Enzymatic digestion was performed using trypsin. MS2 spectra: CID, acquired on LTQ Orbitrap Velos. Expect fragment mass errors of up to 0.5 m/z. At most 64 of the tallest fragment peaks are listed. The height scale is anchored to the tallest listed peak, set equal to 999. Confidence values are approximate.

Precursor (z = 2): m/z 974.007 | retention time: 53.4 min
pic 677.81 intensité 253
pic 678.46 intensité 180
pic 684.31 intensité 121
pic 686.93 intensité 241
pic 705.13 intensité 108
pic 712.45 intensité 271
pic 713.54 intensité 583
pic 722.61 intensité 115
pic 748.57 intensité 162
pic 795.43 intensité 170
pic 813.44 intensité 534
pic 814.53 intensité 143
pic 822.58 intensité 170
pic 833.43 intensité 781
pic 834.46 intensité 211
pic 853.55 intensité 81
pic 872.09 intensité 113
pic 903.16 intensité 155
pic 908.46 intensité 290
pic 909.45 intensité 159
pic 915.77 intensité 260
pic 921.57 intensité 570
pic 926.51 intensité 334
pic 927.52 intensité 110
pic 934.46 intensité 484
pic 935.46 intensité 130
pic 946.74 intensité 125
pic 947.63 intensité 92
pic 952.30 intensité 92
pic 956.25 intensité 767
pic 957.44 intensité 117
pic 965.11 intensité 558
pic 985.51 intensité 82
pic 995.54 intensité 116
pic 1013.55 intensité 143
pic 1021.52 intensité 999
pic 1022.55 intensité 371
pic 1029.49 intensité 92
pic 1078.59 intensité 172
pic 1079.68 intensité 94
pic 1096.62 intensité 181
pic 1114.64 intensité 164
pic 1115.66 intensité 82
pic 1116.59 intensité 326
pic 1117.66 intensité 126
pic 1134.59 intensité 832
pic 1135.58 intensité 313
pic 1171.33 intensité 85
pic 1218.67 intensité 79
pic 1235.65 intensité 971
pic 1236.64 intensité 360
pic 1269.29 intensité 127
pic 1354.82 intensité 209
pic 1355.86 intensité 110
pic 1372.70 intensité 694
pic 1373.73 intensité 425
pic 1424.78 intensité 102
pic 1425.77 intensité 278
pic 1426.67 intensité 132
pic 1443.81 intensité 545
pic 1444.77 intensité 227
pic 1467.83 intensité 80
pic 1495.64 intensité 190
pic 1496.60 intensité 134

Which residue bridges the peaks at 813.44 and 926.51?
Difference 113.07, in line with leucine or isoleucine (L/I) (residue mass 113.08).

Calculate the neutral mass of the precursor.
Neutral mass = 2 × (m/z − 1.00728) = 1945.999 Da.

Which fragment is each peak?
833.43: y8
934.46: y9 +T
1021.52: y10 +S
1134.59: y11 +L
1235.65: y12 +T
1372.70: y13 +H
686.93: y13^2+
1443.81: y14 +A
722.61: y14^2+
822.58: y16^2+ +SI
872.09: y17^2+ +V
712.45: b7
813.44: b8 +T
926.51: b9 +L
1013.55: b10 +S
1114.64: b11 +T
1467.83: b15
1218.67: y12-17
1425.77: y14-18
795.43: b8-18
908.46: b9-18
995.54: b10-18
1096.62: b11-18
684.31: a7
985.51: a10
965.11: prec-18^2+
814.53: b8 iso1
834.46: y8 iso1
909.45: b9-18 iso1
927.52: b9 iso1
935.46: y9 iso1
1022.55: y10 iso1
1115.66: b11 iso1
1135.58: y11 iso1
1236.64: y12 iso1
1373.73: y13 iso1
1444.77: y14 iso1

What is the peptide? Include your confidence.
GFVSIAHTLSTPNAAFASR (near certain, 99%)

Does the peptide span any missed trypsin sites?
No site was missed.

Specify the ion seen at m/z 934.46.
m/z: 934.46 | Ion: y9 | Description: the last 9 residues (TPNAAFASR), charge 1+

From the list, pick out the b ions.
b7, b8, b9, b10, b11 and b15.